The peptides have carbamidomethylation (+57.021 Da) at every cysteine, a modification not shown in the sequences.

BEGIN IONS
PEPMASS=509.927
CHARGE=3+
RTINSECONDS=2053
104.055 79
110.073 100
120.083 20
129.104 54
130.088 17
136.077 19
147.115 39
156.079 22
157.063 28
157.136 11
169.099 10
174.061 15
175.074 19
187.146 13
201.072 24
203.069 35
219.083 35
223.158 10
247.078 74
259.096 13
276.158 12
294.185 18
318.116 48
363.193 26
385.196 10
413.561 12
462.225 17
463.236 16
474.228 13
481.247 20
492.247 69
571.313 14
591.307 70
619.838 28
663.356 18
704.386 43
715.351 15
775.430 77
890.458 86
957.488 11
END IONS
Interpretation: SDSPALNKGYNSFK
Confidence in the match: confident, 99%
Other candidates: none
Elemental formula: C67H102N18O23; Share of listed intensity explained: 27%; Bonds covered: 7 of 13; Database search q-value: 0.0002; Observed mass: 1526.759 Da; Residues whose order the peaks leave open: S1-D2, A5-L6, N7-K8, G9-S12
Fragment ions:
120.083: F immonium
129.104: y1-H2O
130.088: y1-NH3
136.077: Y immonium
147.115: y1
175.074: a2
203.069: b2
294.185: y2
413.561: y11+++
463.236: int(NKGY)
571.313: y10++
619.838: y11++
663.356: y12++
715.351: y6
957.488: y8

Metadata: Sample details: material: bacterial cells; medium: meat simulation medium; time: exponential growth phase. Peptides were produced with trypsin as the protease. Peptides were fragmented with HCD and the spectra were recorded on Q Exactive HF-X.